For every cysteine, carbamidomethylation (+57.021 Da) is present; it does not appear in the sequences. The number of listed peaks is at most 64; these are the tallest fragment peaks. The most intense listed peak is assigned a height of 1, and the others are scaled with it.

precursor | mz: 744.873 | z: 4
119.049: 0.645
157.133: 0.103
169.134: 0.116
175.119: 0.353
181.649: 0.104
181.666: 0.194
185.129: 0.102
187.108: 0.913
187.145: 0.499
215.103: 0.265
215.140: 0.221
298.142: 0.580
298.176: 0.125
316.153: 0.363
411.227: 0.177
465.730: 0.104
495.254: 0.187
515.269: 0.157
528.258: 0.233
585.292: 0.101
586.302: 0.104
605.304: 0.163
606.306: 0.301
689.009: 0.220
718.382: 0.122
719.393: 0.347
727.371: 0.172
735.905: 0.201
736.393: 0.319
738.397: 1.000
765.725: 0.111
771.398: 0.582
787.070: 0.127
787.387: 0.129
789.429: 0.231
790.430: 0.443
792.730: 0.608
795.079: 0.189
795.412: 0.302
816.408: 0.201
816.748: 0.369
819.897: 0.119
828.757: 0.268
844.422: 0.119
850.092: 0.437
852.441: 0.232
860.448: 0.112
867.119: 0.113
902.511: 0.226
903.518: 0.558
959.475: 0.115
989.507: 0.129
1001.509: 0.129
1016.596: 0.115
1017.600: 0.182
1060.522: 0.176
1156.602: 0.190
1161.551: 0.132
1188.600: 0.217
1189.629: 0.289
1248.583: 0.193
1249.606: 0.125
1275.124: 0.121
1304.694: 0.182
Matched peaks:
175.119 → y_1
528.258 → y_4
738.397 → y_6
852.441 → y_7
989.507 → y_8
495.254 → y_8²⁺
1161.551 → y_10
1248.583 → y_11
689.009 → y_18³⁺
1188.600 → y_21²⁺
792.730 → y_21³⁺
816.408 → y_22³⁺
850.092 → y_23³⁺
215.103 → b_2
316.153 → b_3
298.142 → b_3-H2O
411.227 → b_4-H2O
187.108 → a_2
187.145 → int(TI-CO)
215.140 → int(TI)
816.748 → y_22³⁺ iso1
Best hit: DVTITAPVDM(ox)RPFAVVSGDHNPIHTDR
How sure: 99%
Elemental formula: C128H202N38O42S
Intensity explained: 46%
Backbone bonds with an ion: 13 of 26

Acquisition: The sample originates from Mycobacterium tuberculosis H37Rv. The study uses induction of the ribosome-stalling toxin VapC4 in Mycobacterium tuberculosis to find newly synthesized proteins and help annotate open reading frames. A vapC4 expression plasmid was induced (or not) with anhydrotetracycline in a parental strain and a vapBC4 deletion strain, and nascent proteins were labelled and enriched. Protein cleavage by trypsin. The peptides were measured on Orbitrap Eclipse.